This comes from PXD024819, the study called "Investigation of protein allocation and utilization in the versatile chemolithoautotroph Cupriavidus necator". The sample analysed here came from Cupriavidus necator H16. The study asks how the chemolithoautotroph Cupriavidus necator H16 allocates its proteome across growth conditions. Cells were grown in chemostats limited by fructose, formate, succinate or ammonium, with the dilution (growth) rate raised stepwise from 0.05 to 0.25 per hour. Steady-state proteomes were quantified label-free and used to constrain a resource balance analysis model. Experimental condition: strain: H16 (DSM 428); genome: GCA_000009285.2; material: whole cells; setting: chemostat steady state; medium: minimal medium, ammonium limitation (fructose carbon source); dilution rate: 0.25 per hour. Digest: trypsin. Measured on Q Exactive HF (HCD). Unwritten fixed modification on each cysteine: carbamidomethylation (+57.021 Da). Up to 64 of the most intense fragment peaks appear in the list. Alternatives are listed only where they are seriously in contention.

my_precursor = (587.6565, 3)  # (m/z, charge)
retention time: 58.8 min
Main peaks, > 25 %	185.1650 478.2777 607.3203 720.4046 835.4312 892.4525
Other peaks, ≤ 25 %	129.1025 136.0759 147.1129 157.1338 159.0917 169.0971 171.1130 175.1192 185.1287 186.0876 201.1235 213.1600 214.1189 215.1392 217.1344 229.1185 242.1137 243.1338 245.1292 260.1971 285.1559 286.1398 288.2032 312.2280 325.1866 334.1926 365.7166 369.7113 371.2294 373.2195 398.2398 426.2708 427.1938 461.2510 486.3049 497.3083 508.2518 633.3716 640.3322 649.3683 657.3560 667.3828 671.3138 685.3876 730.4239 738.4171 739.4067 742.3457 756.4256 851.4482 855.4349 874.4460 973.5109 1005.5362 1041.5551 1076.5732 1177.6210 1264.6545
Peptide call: LVVNASTALGDIEW[Trp->Kynurenin]IR (90%)
Chemical formula: C78H129N21O25 | Calculated mass: 1759.9468 Da | Error: +0.5 ppm | Intensity explained: 77% | Taxon: Cupriavidus necator | Order taken from the database: L1-V2
Peak identities: internal AL-CO (157.1338), Imm-W (159.0917), internal LG (171.1130), y1 (175.1192), internal AL (185.1287), a2 (185.1650), internal NA (186.0876), internal DI-CO (201.1235), b2 (213.1600), internal VN (214.1189), internal IE-CO (215.1392), internal DI (229.1185), internal IE (243.1338), internal VNA (285.1559), internal LGD (286.1398), y2 (288.2032), b3 (312.2280), b4 (426.2708), y3-NH3 (461.2510), y3 (478.2777), b5 (497.3083), y4 (607.3203), b7-H2O (667.3828), b7 (685.3876), y5 (720.4046), b8-H2O (738.4171), b8 (756.4256), y6 (835.4312), y7-H2O (874.4460), y7 (892.4525), y8 (1005.5362), b11 (1041.5551), y9 (1076.5732), y10 (1177.6210), y11 (1264.6545)